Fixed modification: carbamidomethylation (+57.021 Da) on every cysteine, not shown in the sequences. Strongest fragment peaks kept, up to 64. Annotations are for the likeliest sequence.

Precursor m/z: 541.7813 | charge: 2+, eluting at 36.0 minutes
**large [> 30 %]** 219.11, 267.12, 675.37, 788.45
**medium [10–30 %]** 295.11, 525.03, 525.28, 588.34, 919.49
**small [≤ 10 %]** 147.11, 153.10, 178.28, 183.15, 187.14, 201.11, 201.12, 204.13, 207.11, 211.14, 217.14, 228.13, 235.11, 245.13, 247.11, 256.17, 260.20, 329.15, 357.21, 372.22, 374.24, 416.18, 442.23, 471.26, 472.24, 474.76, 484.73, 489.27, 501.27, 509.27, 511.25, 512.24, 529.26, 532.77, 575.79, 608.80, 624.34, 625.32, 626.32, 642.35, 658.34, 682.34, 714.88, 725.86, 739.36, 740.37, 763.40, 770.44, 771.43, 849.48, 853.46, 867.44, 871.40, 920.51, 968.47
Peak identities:
- y7+, 788.45
- a2+, 267.12
- y6+, 675.37
- b2+, 295.11
- y8+, 919.49
- y5+, 588.34
- y4+, 489.27
- y6-NH3+, 658.34
- y3+, 374.24
- LS internal, 201.12
- y1+, 147.11
- y7-H2O+, 770.44
- ML-CO internal, 217.14
- y2+, 260.20
- prec-H2O++, 532.77
- y7-NH3+, 771.43
- y3-NH3+, 357.21
- SVDN internal, 416.18
- NL internal, 228.13
- y4-NH3+, 472.24
- y4-H2O+, 471.26
- VDNL internal, 442.23
- ML internal, 245.13
- VDN internal, 329.15
Ranked matches: {"YMLSVDNLK": "confident"}
Theoretical neutral mass: 1081.5478 Da
Precursor error: +0.2 ppm
Matched intensity: 65%
Bond coverage: 8 of 8
Observed mass: 1081.548 Da
Order taken from the database: none

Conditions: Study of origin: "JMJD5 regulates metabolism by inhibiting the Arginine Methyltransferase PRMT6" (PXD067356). Organisms in this study: Homo sapiens and Mus musculus. Proteolysis was carried out with trypsin. MS instrument: Orbitrap Fusion Lumos | fragmentation: HCD.